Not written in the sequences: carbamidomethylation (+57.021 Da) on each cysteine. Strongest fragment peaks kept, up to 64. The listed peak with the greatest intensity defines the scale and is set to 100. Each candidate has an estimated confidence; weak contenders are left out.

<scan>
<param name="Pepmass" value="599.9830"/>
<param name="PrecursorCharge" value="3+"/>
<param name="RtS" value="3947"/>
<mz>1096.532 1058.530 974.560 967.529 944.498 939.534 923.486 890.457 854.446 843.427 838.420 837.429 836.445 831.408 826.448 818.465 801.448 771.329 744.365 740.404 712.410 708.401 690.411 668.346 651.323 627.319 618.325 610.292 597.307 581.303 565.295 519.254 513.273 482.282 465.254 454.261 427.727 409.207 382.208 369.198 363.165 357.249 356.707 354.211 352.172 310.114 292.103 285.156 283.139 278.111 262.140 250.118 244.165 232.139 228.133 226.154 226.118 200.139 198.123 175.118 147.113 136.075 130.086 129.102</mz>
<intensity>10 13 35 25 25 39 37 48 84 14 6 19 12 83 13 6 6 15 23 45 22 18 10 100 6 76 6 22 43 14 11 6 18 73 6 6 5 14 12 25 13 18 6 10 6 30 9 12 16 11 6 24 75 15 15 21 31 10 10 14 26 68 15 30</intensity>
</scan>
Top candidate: QRVENLNLYADIHGR (almost certain, 99%)
Calculated monoisotopic mass: 1796.9282 Da; Precursor mass error: -0.6 ppm; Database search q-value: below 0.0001; Species: Mytilus edulis
Fragment annotation: 136.075 = immonium Y; 175.118 = y1; 200.139 = int NL-28; 228.133 = int NL; 232.139 = y2; 352.172 = y3-17; 369.198 = y3; 427.727 = b7^2; 465.254 = y4-17; 482.282 = y4; 513.273 = b4; 597.307 = y5; 610.292 = b5-17; 627.319 = b5; 651.323 = y6-17; 668.346 = y6; 712.410 = a6; 740.404 = b6; 826.448 = a7; 831.408 = y7; 854.446 = b7; 939.534 = a8; 944.498 = y8; 967.529 = b8; 1058.530 = y9

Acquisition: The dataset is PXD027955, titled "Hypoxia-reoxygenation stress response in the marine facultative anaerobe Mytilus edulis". The sample under study is from Mytilus edulis. Recorded for this sample: material: digestive gland mitochondria; extract: phosphoprotein enrichment; treatment: hypoxia-reoxygenation (10 min anoxia, 15 min reoxygenation). Protein digestion was performed with trypsin. Measured on Q Exactive.